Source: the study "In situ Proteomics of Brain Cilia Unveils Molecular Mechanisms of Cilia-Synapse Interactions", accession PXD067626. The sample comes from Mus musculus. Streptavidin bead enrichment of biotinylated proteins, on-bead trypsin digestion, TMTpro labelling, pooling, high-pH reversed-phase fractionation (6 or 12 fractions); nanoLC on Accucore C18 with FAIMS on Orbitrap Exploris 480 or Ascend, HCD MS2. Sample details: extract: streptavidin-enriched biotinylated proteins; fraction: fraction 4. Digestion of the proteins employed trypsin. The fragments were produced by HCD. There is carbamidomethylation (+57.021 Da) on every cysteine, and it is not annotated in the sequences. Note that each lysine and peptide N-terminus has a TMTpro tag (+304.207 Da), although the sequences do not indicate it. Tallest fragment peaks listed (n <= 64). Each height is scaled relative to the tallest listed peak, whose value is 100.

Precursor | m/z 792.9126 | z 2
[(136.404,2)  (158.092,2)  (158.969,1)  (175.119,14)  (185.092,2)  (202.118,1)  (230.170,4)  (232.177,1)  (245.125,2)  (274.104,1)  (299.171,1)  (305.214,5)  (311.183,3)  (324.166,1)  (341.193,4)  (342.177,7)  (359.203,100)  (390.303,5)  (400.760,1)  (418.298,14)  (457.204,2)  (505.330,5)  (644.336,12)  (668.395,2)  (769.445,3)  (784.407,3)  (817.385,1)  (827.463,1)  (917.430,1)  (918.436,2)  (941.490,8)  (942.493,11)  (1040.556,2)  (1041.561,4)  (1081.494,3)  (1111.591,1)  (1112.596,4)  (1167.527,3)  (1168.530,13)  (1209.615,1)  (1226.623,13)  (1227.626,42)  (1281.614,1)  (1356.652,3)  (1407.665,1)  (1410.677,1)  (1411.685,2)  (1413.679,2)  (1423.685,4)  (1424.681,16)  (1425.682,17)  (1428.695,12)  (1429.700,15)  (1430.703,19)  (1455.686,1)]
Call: ISYTGDVADPSR
Confidence in the match: 99%
Modifications: only the fixed ones; Calculated mass: 1583.8116 Da; Precursor mass error: -0.6 ppm; Intensity explained: 53%; Bonds covered: 9 of 11; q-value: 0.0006; Neutral mass: 1583.811 Da; Peptide ends: one end was not made by the enzyme; Order taken from the database: G5-D6, P10-S11
Fragment assignments: 175.119 y1 +R, 359.203 y3 +PS, 644.336 y6 +VAD, 917.430 y9 +TGD, 1167.527 y11 +SY, 418.298 b1 +I, 505.330 b2 +S, 668.395 b3 +Y, 769.445 b4 +T, 941.490 b6 +GD, 1040.556 b7 +V, 1111.591 b8 +A, 1226.623 b9 +D, 158.092 y1-NH3, 245.125 y2-NH3, 341.193 y3-H2O, 342.177 y3-NH3, 457.204 y4-NH3, 390.303 a1, 784.407 parent-NH3++, 185.092 internal PS, 274.104 internal TGD, 305.214 cleaved tag